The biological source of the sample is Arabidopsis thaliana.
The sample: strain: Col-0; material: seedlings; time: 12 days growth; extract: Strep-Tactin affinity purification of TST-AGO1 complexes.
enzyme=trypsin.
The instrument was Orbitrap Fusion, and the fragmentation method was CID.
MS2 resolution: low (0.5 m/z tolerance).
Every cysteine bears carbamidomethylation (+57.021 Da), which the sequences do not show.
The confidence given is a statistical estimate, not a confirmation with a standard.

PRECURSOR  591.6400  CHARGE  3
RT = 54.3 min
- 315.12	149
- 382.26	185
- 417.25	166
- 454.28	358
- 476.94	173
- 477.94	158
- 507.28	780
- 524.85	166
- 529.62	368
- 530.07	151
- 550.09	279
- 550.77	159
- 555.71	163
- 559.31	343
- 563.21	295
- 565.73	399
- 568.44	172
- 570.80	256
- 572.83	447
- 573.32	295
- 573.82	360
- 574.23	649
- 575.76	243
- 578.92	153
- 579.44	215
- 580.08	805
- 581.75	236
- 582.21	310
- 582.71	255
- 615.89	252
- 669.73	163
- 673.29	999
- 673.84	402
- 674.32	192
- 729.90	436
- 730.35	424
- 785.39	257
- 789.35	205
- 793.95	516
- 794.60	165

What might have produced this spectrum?
ADQIDLKSLDEQLER
P(correct): 99%
Next best: -

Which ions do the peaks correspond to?
b(3) (315.12) | y(3) (417.25) | y(13)^3 (529.62) | y(9)^2 (559.31) | y(10)^2 (615.89) | y(11)^2 (673.29) | y(12)^2 (729.90) | y(6) (789.35) | y(13)^2 (793.95)